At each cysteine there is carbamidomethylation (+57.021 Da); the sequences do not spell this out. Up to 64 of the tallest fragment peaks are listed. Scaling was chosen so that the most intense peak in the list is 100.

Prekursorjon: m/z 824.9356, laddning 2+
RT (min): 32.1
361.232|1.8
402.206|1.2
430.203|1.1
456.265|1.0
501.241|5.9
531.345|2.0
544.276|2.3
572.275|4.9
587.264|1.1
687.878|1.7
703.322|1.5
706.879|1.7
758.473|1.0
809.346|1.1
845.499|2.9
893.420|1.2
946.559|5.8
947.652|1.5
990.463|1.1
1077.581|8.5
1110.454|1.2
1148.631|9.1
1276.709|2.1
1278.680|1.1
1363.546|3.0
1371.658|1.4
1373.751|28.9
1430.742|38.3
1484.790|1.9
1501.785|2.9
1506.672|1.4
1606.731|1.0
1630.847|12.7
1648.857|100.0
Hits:
  FAGPGAAMTSVQGLTIK: 0.99
Calculated mass: 1647.8654 Da
Mass error: -5.3 ppm
Intensity explained: 87%
Protein match: DJ-1/PfpI domain-containing protein (PDIGIT_LOCUS9100, A0A9W4UJG5)
Protein positions: 56-72
Precursor neutral mass: 1647.857 Da
Specificity: one end was not made by the enzyme
Order not shown by the fragments: G13-K17
Explained peaks:
b5: 430.20
b6: 501.24
y5: 531.35
b7: 572.28
b8: 703.32
y15-H2O^2: 706.88
y7: 758.47
y8: 845.50
y9: 946.56
b11: 990.46
y10: 1077.58
y11: 1148.63
y13: 1276.71
b15-H2O: 1371.66
y14: 1373.75
y15: 1430.74
y16-NH3: 1484.79
y16: 1501.79
prec: 1648.86

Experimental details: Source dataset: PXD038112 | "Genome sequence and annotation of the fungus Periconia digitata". organism=Periconia digitata. Conditions of this sample: strain: Y3 (CNCM I-4278); material: mycelium. Proteolytic enzyme: trypsin. The mass spectrometer used for acquisition was timsTOF Pro.